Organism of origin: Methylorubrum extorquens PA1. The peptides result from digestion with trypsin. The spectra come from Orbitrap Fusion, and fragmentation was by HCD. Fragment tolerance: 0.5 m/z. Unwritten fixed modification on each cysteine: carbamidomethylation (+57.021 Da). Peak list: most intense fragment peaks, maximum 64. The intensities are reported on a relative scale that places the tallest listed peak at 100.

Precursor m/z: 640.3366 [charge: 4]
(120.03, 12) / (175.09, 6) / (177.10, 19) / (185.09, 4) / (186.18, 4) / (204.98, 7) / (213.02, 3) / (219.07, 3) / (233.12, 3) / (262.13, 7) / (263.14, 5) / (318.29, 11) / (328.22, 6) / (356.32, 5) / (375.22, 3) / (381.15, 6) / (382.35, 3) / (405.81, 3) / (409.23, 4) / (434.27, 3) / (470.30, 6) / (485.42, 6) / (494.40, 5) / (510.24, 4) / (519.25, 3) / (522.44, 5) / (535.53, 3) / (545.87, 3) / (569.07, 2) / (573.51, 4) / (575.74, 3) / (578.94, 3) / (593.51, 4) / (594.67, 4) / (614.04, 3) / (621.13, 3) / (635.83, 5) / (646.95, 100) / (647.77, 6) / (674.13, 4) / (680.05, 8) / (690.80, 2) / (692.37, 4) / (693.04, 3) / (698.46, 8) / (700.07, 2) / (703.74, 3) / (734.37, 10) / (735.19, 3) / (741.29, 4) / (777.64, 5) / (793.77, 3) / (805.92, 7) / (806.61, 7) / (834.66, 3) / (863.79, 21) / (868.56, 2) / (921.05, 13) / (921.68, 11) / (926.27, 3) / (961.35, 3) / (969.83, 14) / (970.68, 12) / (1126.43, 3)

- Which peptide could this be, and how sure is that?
  GFGFIVPDDGSADVLLHITCLRR
Probability: 99%

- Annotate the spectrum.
  646.95	y17^3
863.79	y15^2
177.10	a2
969.83	y17^2
921.05	y16^2
120.03	imm. F
734.37	y12^2
698.46	y11^2
262.13	b3
204.98	b2
805.92	y14^2
175.09	y1
777.64	y13^2
522.44	b5
409.23	b4

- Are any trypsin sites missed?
  The count is 1, after R22.

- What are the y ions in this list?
  y1, y11, y12, y13, y14, y15, y16 and y17.

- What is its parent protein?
  Cold-shock protein (BK022_25445, A0A1S1NZY6), residues 49 to 71 (not unique: other genes encoding it, 1).

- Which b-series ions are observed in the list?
  b2, b3, b4 and b5.